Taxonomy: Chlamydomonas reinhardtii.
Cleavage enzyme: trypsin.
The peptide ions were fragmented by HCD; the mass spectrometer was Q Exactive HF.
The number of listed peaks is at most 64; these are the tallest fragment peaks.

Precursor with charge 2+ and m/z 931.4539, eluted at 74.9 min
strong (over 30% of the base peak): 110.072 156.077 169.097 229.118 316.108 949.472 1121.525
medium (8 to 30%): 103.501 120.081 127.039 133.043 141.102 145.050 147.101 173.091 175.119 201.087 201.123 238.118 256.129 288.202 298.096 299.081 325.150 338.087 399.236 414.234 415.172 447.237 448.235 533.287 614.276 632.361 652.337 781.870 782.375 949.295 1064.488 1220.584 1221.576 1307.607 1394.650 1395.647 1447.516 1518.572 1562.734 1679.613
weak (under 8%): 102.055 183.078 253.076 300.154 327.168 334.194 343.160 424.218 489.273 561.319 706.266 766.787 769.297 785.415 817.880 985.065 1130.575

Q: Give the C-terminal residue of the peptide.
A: Residue: arginine (R).

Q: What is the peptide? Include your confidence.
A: VEAPASSVGDPAEYGTGVR (99%)

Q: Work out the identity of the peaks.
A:
y9: 949.472
y11: 1121.525
b2: 229.118
internal PAS: 256.129
y13: 1307.607
y1: 175.119
y6: 652.337
y16(2+) iso1: 782.375
a2: 201.123
internal PAS-18: 238.118
y14 iso1: 1395.647
y16: 1562.734
y14: 1394.650
y12: 1220.584
y10: 1064.488
y16(2+): 781.870
b3: 300.154
y5: 489.273
internal PASS: 343.160
imm(E): 102.055

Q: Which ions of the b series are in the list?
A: b2 and b3.